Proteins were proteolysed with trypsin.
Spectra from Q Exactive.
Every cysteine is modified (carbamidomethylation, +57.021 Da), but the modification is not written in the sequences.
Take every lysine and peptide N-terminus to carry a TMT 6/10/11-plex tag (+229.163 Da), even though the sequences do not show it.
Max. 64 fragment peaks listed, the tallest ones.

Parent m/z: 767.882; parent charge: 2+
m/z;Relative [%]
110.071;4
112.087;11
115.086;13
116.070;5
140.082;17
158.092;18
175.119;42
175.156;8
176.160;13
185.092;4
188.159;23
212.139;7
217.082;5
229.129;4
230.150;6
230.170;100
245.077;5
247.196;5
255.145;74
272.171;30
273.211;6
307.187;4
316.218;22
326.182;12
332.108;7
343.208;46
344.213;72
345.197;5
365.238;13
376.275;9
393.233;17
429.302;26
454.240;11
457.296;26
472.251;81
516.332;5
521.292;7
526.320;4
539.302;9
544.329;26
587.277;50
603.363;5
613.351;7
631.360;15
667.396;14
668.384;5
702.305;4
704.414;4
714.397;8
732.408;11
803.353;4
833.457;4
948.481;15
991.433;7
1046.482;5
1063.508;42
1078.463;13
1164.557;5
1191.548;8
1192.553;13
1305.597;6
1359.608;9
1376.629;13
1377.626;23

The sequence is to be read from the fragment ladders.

Precursor: m/z 767.882; charge: 2+; neutral mass: 1533.749 Da.

The y ions, taken from the C-terminus, build up from water plus a proton (19.018):
y1 175.119: +156.101 = R
y2 272.171: +97.052 = P
y3 343.208: +71.037 = A
y4 472.251: +129.043 = E
y5 587.277: +115.026 = D
y6 702.305: +115.028 = D
y7 803.353: +101.048 = T
y9 991.433: +188.080 = tentatively G + M, or S + T, order unknown
y10 1078.463: +87.030 = S
y11 1191.548: +113.085 = L/I
Last y ion to MH+: 343.21 = N with the terminal +229.16

b ladder as read from the N-terminus, with a proton (1.007) as the base:
b1 344.213: +343.206 = N with the terminal +229.16
b2 457.296: +113.083 = L/I
b3 544.329: +87.033 = S
b4 631.360: +87.031 = S
b5 732.408: +101.048 = T
b6 833.457: +101.049 = T
b7 948.481: +115.024 = D
b8 1063.508: +115.027 = D
b9 1192.553: +129.045 = E
Interval from the last b ion to the full peptide (MH+ less H2O): 324.19 = residues not identified by this step

Matched to NLSSTTDDEAPR, 1533.747 Da calc. Caveat: nothing in these steps tells L from I.

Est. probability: 99%
Marked peaks: R-17 immonium at 112.09 | y1-17 at 158.09 | y1 at 175.12 | int TD at 217.08 | cleaved tag at 230.17 | int DE at 245.08 | y2-17 at 255.15 | y2 at 272.17 | a1 at 316.22 | y3-17 at 326.18 | int TDD at 332.11 | y3 at 343.21 | b1 at 344.21 | a2 at 429.30 | y4-18 at 454.24 | b2 at 457.30 | y4 at 472.25 | a3 at 516.33 | b3-18 at 526.32 | b3 at 544.33 | y5 at 587.28 | a4 at 603.36 | b4-18 at 613.35 | b4 at 631.36 | y6 at 702.31 | a5 at 704.41 | b5-18 at 714.40 | b5 at 732.41 | y7 at 803.35 | b6 at 833.46 | b7 at 948.48 | y9 at 991.43 | b8-17 at 1046.48 | b8 at 1063.51 | y10 at 1078.46 | a9 at 1164.56 | y11 at 1191.55 | b9 at 1192.55